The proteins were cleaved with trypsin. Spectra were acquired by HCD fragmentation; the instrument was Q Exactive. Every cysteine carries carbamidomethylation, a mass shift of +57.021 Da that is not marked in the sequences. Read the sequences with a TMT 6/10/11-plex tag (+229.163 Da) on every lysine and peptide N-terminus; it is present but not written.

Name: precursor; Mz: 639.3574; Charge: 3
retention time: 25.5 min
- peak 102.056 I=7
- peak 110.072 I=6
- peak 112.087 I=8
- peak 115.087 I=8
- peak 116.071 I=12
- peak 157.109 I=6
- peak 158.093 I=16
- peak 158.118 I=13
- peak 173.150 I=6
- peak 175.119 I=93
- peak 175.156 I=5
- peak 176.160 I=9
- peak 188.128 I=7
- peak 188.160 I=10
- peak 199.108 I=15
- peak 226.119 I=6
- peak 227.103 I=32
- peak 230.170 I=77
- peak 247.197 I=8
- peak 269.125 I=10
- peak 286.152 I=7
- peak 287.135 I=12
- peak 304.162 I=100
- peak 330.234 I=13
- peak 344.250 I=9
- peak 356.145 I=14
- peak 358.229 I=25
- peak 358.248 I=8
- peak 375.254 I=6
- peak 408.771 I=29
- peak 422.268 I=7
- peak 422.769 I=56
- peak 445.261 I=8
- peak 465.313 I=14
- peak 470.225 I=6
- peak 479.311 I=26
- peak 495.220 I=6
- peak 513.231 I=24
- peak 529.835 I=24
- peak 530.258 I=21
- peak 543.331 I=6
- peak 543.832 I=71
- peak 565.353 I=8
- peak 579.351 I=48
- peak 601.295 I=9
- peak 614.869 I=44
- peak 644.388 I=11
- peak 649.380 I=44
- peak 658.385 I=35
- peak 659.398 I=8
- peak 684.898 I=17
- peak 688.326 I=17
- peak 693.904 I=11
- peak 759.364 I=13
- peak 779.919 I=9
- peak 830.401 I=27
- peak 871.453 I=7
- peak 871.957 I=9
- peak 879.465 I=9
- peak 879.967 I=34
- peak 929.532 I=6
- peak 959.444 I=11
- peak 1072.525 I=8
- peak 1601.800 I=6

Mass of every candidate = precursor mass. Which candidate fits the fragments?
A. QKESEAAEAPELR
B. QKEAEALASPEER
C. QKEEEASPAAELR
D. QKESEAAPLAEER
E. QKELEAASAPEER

Option E. Match counts for b and y ions: 7 for A, 12 for B, 7 for C, 8 for D and 19 for E.

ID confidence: high, 99%
Peak assignments: y1 (175.119) | y2 (304.162) | y4 (530.258) | y5 (601.295) | y6 (688.326) | y7 (759.364) | y8 (830.401) | y9 (959.444) | y10 (1072.525) | y12^2+ (779.919) | b1 (358.229) | b2^2+ (358.248) | b3^2+ (422.769) | b4^2+ (479.311) | b5^2+ (543.832) | b6^2+ (579.351) | b7^2+ (614.869) | b8^2+ (658.385) | b9^2+ (693.904) | y1-H2O (157.109) | y1-NH3 (158.093) | y2-H2O (286.152) | y2-NH3 (287.135) | y4-NH3 (513.231) | b8-H2O^2+ (649.380) | b9-H2O^2+ (684.898) | a1 (330.234) | PE-CO internal (199.108) | PE internal (227.103) | PEE internal (356.145) | imm(E) (102.056) | imm(R-NH3) (112.087) | whole tag (230.170)